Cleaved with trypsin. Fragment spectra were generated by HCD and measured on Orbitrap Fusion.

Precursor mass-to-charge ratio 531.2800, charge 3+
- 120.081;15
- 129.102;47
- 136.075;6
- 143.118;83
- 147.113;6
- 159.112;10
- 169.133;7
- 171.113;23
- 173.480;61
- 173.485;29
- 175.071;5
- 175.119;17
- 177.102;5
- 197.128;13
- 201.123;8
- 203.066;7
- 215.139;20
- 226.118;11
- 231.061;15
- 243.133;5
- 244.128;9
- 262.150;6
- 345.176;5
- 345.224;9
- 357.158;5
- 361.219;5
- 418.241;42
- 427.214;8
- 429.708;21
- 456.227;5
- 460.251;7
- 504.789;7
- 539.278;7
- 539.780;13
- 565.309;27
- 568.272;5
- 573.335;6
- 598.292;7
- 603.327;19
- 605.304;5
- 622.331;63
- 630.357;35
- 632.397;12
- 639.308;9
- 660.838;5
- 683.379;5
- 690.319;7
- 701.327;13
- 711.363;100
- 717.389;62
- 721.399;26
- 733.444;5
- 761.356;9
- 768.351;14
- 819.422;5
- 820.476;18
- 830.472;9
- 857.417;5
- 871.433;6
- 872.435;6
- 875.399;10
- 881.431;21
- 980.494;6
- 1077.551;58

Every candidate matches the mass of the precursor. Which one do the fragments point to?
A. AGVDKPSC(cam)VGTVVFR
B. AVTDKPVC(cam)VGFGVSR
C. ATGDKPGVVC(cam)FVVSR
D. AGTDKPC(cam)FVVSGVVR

Result: B, AVTDKPVC(cam)VGFGVSR.

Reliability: very high, 99%
Assigned peaks:
mz,ion
120.081,imm. F
143.118,a2+
169.133,internal PV-CO
171.113,b2+
175.119,y1+
197.128,internal PV
201.123,internal VT
244.128,internal DK
262.150,y2+
345.176,internal TDK
357.158,internal PVC(cam)
361.219,y3+
418.241,y4+
427.214,b8-H2O++
456.227,internal PVC(cam)V
539.278,y10++
565.309,y5+
603.327,y11++
605.304,y6-NH3+
622.331,y6+
660.838,y12++
711.363,y13++
721.399,y7+
871.433,b8+
872.435,b8+ isotope
881.431,y8+
980.494,y9+
1077.551,y10+
Apparently also in the isolation window: DDLSGLDVAR [z=2] - b2+ 231.061, y3+ 345.224, y4+ 460.251, y5+ 573.335, y6+ 630.357, y7+ 717.389, y8+ 830.472